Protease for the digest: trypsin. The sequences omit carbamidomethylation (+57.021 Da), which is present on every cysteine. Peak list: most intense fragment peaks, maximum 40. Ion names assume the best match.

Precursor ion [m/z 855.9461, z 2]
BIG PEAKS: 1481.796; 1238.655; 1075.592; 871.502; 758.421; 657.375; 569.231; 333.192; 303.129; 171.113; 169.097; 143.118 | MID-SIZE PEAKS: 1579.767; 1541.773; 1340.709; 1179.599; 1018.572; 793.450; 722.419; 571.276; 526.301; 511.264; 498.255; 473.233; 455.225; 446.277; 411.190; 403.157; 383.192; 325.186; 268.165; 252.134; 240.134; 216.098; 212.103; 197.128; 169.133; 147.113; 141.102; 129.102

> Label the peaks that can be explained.
147.113 -> y1 +K, 333.192 -> y2 +W, 446.277 -> y3 +L, 657.375 -> y5 +PN, 758.421 -> y6 +T, 871.502 -> y7 +L, 1018.572 -> y8 +F, 1075.592 -> y9 +G, 1238.655 -> y10 +Y, 171.113 -> b2 +AV, 473.233 -> b5 +SNT, 129.102 -> y1-H2O, 240.134 -> b3-H2O, 455.225 -> b5-H2O, 143.118 -> a2, 212.103 -> int PN, 216.098 -> int NT, 303.129 -> int SNT, 325.186 -> int PNL, 511.264 -> int PNLW

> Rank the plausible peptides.
AVSNTYGFLTPNLWK (firm, 99%)

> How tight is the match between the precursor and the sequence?
The calculated m/z equals 855.9461; accordingly, the error equals 0.0 ppm.

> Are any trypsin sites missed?
None present.

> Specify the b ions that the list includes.
b2 and b5.

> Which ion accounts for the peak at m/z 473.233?
The peak at m/z 473.233 is b5: the first 5 residues (AVSNT), charge 1+.